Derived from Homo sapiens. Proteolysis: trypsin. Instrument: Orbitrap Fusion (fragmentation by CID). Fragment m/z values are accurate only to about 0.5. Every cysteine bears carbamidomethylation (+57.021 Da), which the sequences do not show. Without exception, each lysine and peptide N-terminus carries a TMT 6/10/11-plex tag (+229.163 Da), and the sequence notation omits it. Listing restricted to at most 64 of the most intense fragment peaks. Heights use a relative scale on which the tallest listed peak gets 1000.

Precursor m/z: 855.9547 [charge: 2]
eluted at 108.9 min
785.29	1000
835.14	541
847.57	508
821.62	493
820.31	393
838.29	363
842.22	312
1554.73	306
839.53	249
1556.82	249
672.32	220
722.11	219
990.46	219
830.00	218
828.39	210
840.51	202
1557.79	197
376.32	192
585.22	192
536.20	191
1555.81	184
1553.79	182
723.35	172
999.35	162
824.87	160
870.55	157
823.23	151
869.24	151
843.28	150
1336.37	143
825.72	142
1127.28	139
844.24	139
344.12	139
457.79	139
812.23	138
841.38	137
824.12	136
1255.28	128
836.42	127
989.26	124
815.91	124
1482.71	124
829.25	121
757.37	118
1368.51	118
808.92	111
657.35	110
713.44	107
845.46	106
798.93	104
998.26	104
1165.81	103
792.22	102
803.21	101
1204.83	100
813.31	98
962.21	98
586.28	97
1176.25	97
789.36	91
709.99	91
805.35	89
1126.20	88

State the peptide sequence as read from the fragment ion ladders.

For precursor m/z 855.9547 and charge 2+: neutral mass 1709.895 Da.

From the C-terminus, the y series, with water plus one proton (19.018) as its origin:
y1 376.32: +357.30 = K(+229.16)
y2 536.20: +159.88 = C(+57.02)
y3 722.11: +185.91 = W
y4 869.24: +147.13 = F
y5 998.26: +129.02 = E
y6 1126.20: +127.94 = Q
Mass difference, last y ion to MH+: 584.70 = an unresolved gap

b series, N-terminal residue first, counted from a proton (1.007):
b1 344.12: +343.11 = N with the terminal +229.16
b3 585.22: +241.10 = a mass that would fit L/I + Q
b4 713.44: +128.22 = Q
b5 842.22: +128.78 = E
b6 989.26: +147.04 = F
End of the b ladder to MH+ - H2O: 703.63 = an unresolved gap

Reading, N- to C-terminus: N[241.10]QEFWCK (unresolved stretches are given as masses).

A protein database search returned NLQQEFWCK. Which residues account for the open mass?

LQ weighs 241.143, for the gap of 241.10.
Calculated mass 1709.897 Da; observed 1709.895 Da.

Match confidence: confident, 99%
Fragment matches: y1 +K (376.32), y2 +C (536.20), y3 +W (722.11), y4 +F (869.24), y5 +E (998.26), y6 +Q (1126.20), b1 +N (344.12), b3 +LQ (585.22), b4 +Q (713.44), b5 +E (842.22), b6 +F (989.26), b3 13C (586.28), b5 13C (843.28)